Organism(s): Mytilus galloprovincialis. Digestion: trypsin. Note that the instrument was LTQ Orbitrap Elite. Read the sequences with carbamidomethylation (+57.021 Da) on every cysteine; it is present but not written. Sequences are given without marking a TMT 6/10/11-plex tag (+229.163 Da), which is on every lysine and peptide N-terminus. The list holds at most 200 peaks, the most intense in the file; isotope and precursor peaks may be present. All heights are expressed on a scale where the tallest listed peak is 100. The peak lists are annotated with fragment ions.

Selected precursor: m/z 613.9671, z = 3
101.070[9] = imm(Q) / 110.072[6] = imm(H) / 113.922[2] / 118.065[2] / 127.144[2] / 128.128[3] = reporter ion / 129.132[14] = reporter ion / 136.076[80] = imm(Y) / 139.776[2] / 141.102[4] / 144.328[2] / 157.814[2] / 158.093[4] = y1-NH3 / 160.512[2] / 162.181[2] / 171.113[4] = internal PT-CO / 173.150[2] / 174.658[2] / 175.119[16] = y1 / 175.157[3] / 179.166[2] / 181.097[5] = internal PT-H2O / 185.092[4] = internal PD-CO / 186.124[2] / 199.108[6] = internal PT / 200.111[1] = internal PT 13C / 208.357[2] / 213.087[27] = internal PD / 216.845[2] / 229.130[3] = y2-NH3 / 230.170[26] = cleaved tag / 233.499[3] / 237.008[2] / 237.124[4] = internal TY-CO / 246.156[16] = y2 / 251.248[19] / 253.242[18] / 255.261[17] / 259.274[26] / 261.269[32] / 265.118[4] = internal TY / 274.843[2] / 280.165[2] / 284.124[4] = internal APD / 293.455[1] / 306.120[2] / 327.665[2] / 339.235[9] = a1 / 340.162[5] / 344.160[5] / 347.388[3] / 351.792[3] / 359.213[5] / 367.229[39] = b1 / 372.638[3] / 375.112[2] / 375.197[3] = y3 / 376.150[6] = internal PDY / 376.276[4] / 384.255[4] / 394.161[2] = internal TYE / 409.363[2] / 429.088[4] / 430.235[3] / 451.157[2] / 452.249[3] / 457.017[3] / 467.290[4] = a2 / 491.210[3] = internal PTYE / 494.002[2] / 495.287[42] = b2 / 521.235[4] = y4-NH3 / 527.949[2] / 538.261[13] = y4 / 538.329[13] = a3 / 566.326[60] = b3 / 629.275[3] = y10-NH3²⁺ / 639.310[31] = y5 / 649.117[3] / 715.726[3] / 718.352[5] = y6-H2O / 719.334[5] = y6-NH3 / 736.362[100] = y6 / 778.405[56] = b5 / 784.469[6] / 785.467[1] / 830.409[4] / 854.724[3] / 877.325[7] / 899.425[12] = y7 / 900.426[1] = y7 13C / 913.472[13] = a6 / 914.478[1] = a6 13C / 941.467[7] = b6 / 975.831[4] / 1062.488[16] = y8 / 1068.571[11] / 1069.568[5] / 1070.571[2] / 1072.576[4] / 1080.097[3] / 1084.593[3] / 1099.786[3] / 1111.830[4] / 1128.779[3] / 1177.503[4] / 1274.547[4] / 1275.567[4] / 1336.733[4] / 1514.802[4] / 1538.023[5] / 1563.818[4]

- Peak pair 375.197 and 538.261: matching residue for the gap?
  The spacing of 163.064 matches tyrosine (Y), whose residue mass is 163.063.

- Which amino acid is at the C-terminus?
  The residue is arginine (R).

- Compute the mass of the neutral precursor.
  The value is 1838.879 Da, the product of (m/z − 1.00728) and 3.

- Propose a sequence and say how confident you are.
  1. HQAPDYYPTYEAR (0.99)

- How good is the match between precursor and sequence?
  Theoretical m/z = 613.9670, thus error = +0.2 ppm.